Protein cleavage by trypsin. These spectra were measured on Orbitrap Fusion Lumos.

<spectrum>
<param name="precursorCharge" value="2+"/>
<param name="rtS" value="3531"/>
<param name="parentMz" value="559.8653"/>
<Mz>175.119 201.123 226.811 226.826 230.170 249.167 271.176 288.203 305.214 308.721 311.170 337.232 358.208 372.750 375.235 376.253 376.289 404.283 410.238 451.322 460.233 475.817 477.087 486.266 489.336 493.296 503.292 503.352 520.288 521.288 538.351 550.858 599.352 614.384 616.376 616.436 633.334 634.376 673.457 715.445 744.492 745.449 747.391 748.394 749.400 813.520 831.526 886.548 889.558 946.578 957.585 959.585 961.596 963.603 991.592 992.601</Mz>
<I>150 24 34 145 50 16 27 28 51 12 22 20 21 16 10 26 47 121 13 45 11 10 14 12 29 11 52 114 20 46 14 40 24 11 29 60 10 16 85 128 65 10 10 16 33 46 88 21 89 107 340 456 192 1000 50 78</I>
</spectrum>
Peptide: [+304.2071]-VVIGASIR
Chance of being right: 0.99
Calculated monoisotopic mass: 1117.7144 Da
Precursor error: +1.5 ppm
Explained intensity: 28%
Bonds covered: 7 of 7
Precursor neutral mass: 1117.716 Da
Fragment assignments: 175.119: y1+, 715.445: y7+, 404.283: b1+, 503.352: b2+, 831.526: b6+, 673.457: b4+, 744.492: b5+, 616.436: b3+, 503.292: y5+, 305.214: whole tag, 376.289: a1+, 813.520: b6-H2O+, 550.858: precursor-H2O++, 616.376: y6+, 288.203: y2+, 271.176: y2-NH3+, 599.352: y6-NH3+, 358.208: y3-NH3+, 486.266: y5-NH3+, 375.235: y3+